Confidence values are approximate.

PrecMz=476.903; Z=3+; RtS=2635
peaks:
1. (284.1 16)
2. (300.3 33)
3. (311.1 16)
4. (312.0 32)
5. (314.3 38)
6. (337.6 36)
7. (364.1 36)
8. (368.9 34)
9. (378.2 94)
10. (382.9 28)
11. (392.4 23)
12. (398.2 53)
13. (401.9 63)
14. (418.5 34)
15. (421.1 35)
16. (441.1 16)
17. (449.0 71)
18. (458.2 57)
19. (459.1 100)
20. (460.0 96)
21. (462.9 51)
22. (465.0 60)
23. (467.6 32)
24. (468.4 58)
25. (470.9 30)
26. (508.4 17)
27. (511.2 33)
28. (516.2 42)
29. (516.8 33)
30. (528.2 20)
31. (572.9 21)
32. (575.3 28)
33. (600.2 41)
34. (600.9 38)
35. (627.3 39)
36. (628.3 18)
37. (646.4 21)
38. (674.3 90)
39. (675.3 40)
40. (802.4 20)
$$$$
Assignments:
m/z 398.2: y3 +LEH
m/z 511.2: y4 +L
m/z 674.3: y5 +Y
m/z 802.4: y6 +Q
m/z 401.9: y6^2
m/z 458.2: y11^3
m/z 528.2: b5
m/z 627.3: b6 +V
m/z 378.2: b7^2 +Q
m/z 516.2: b9^2 +YL
m/z 572.9: b10^2 +L
m/z 314.3: b6^2 or a3
m/z 470.9: precursor-18^3
m/z 628.3: b6 13C
m/z 675.3: y5 13C
Best match: GHFDAVQYLLEH
Probability: 0.99
Runners-up: none found
Mods: none; Calculated mass: 1427.6834 Da; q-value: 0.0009; Precursor neutral mass: 1427.687 Da; Specificity: one end was not made by the enzyme

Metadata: The fragmentation method was CID, and the measurements were made on Orbitrap Fusion ETD. Fragment m/z values are accurate only to about 0.5. No biological sample was used; the peptides were synthesised.